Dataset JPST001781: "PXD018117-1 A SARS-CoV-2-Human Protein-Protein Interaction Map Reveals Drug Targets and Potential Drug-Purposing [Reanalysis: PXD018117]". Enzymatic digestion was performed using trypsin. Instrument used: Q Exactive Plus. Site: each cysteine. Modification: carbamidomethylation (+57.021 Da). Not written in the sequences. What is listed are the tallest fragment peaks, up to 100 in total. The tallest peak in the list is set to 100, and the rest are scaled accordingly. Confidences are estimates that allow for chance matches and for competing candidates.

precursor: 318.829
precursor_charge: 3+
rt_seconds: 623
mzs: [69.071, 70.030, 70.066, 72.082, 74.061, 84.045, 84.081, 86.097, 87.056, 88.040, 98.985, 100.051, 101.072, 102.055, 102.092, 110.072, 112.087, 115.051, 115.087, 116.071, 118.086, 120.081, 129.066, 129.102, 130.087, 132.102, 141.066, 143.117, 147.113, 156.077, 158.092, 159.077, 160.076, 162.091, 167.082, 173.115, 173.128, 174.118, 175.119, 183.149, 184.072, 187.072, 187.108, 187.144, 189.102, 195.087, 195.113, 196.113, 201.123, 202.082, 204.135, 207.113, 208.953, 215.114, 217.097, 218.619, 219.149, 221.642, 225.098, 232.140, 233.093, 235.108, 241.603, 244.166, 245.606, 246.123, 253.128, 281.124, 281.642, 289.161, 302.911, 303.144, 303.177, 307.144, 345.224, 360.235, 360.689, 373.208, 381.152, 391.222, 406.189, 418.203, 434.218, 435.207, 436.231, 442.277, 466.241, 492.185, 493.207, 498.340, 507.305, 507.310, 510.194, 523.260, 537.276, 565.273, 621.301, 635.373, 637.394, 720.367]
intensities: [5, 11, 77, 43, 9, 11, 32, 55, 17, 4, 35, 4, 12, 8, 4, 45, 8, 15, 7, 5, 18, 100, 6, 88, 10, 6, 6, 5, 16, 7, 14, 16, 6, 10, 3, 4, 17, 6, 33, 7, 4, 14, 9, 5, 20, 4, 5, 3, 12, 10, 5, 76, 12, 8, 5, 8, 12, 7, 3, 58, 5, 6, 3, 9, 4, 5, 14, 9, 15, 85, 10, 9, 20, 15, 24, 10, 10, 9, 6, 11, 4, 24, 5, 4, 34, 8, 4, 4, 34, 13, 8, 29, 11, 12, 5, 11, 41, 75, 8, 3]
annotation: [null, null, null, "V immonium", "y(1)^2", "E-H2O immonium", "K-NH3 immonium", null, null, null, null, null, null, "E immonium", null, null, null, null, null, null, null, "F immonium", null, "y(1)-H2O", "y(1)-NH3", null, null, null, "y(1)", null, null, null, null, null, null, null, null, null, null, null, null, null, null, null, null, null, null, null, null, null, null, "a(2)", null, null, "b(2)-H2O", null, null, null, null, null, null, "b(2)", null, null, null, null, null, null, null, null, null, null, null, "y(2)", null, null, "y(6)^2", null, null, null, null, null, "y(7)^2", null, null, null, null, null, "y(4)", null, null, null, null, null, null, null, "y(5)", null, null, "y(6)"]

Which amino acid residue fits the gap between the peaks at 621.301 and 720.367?
The peaks are 99.066 apart, matching valine (V) with residue mass 99.068.

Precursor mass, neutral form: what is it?
Subtract 1.00728 from the m/z and multiply the result by 3: 953.465 Da.

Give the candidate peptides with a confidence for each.
SFVKGECK 99%

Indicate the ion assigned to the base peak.
m/z 120.081 is F immonium: the immonium ion of phenylalanine.

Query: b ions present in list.
b2.